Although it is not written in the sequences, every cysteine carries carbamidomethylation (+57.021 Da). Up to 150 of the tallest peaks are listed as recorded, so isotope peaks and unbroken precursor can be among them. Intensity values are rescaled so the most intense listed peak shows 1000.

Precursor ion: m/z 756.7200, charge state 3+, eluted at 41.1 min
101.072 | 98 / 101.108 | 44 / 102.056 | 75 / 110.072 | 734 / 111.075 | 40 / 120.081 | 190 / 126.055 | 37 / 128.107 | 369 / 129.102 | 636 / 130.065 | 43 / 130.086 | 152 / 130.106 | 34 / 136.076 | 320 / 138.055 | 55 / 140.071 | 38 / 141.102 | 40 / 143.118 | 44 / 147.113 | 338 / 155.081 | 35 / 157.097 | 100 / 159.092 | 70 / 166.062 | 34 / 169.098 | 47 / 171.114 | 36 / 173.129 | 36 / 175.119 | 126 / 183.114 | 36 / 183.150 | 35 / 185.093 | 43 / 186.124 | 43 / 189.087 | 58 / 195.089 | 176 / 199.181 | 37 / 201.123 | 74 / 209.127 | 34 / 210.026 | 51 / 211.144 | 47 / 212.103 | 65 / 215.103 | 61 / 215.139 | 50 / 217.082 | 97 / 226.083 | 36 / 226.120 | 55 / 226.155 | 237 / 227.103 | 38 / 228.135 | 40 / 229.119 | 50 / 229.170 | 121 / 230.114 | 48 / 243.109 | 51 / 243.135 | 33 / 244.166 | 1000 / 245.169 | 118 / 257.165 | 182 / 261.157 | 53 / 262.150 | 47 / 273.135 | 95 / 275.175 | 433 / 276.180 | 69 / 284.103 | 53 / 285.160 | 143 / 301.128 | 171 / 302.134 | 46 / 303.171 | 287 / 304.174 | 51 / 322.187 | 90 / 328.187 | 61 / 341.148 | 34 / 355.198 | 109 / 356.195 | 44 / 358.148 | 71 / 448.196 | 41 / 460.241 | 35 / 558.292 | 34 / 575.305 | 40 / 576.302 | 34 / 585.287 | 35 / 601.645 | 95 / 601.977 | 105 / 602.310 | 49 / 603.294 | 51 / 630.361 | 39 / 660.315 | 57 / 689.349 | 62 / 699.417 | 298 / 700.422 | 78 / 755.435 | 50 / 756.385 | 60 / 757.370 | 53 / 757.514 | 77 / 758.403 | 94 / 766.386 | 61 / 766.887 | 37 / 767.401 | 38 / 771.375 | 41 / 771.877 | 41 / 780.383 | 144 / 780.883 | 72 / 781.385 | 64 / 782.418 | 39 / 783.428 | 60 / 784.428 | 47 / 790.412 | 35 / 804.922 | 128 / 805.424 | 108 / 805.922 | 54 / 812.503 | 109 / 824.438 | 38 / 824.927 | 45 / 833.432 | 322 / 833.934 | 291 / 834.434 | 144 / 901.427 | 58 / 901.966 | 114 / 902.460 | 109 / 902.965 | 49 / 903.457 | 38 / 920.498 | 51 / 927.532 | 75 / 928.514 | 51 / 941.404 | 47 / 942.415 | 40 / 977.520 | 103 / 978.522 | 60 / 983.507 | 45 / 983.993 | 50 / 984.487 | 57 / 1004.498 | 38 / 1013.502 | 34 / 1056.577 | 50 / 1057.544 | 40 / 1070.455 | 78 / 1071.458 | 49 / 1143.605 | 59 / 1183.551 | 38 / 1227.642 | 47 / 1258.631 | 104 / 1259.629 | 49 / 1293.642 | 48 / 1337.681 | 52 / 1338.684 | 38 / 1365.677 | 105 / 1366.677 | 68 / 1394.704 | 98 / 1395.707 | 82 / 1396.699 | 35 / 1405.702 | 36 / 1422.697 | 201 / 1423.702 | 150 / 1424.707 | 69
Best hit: [+42.0106]-LFYHGPGNLGIRPDQTSEPK (99%)
Formula: C102H154N28O31
Theoretical neutral mass: 2267.1335 Da
Precursor mass error: +2.1 ppm
Explained intensity: 59%
Backbone bonds with an ion: 10 of 19
Precursor neutral mass: 2267.138 Da
Residues the ladder does not order: L1-F2, P6-L9, G10-R12, P13-D14, Q15-T16, S17-E18
Peak annotations:
| m/z | ion |
|---|---|
| 101.072 | Imm-Q |
| 101.108 | Imm-K |
| 102.056 | Imm-E |
| 110.072 | Imm-H |
| 111.075 | Imm-H 13C |
| 120.081 | Imm-F |
| 128.107 | a1 |
| 129.102 | y1-18 |
| 130.086 | y1-17 |
| 130.106 | y1-18 13C |
| 136.076 | Imm-Y |
| 143.118 | internal LG-28 |
| 147.113 | y1 |
| 155.081 | internal GP |
| 171.114 | internal LG |
| 189.087 | internal TS |
| 195.089 | internal HG |
| 212.103 | internal GPG |
| 217.082 | internal SE |
| 226.155 | y2-18 |
| 227.103 | internal EP |
| 228.135 | internal NL |
| 230.114 | internal QT |
| 244.166 | y2 |
| 245.169 | y2 13C |
| 273.135 | internal YH-28 |
| 275.175 | a2 |
| 276.180 | a2 13C |
| 285.160 | b2-18 |
| 301.128 | internal YH |
| 302.134 | internal YH 13C |
| 303.171 | b2 |
| 304.174 | b2 13C |
| 341.148 | internal PDQ |
| 355.198 | y3-18 |
| 448.196 | internal FYH |
| 460.241 | y4 |
| 585.287 | b4-18 |
| 601.645 | y17^3 |
| 601.977 | y17^3 13C |
| 602.310 | y17^3 13C2 |
| 603.294 | b4 |
| 660.315 | b5 |
| 689.349 | y6 |
| 790.412 | b14^2 |
| 804.922 | y15^2 |
| 805.424 | y15^2 13C |
| 805.922 | y15^2 13C2 |
| 824.927 | y16-17^2 |
| 833.432 | y16^2 |
| 833.934 | y16^2 13C |
| 834.434 | y16^2 13C2 |
| 901.427 | y8 |
| 901.966 | y17^2 |
| 902.460 | y17^2 13C |
| 902.965 | y17^2 13C2 |
| 1227.642 | y11 |

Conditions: Sample from Homo sapiens. Part of the Human Proteome Project chromosome-centric effort to find missing proteins in ejaculated human spermatozoa. Sperm proteins were fractionated and analysed by shotgun LC-MS/MS, with candidate missing proteins validated by targeted LC-SRM and antibody-based methods. Sample conditions: material: ejaculated spermatozoa. Proteolysis: trypsin. MS2 fragmentation method: HCD.